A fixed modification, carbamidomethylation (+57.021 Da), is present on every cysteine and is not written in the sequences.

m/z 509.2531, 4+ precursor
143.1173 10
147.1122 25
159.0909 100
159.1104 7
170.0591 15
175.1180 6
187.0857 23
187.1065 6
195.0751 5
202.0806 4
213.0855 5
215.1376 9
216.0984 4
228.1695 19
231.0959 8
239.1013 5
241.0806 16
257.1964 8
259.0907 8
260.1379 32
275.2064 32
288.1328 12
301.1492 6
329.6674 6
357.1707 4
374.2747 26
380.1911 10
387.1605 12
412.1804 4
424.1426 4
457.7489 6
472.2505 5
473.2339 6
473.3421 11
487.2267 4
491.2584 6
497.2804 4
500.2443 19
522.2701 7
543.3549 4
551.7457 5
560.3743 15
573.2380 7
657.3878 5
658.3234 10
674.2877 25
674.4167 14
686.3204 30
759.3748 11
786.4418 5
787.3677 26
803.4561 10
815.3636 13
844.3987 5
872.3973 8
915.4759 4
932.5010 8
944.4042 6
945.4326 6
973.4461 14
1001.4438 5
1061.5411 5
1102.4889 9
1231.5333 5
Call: TWDRDLWEEENSVVKK [firm]
Mods: none; Calculated mass: 2032.9854 Da; Precursor error: -1.0 ppm; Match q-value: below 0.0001; Species: Phaeodactylum tricornutum; Neutral mass: 2032.983 Da; Stretches of unproven order: T1-W2, D3-D5
Labelled peaks: 147.11: y1, 159.09: Imm-W, 159.11: internal SV-CO, 187.11: internal SV, 202.08: internal NS, 228.17: internal VK, 231.10: internal EE-CO, 241.08: internal EE-H2O, 257.20: y2-H2O, 259.09: internal EE, 260.14: a2, 275.21: y2, 288.13: b2, 301.15: internal NSV, 374.27: y3, 387.16: internal DRD, 457.75: y8-H2O++, 473.34: y4, 487.23: b7++, 500.24: internal DRDL, 522.27: y9-H2O++, 551.75: b8++, 560.37: y5, 573.24: internal WDRD, 657.39: y6-NH3, 674.29: b5, 674.42: y6, 759.37: a6, 787.37: b6, 803.46: y7, 915.48: y8-NH3, 932.50: y8, 973.45: b7, 1061.54: y9, 1102.49: b8, 1231.53: b9

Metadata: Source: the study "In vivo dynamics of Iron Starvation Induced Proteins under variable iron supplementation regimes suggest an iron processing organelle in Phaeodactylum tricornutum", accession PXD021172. Biological source: Phaeodactylum tricornutum. Sample details: material: cells. The proteins underwent trypsin digestion. Measured on Q Exactive Plus.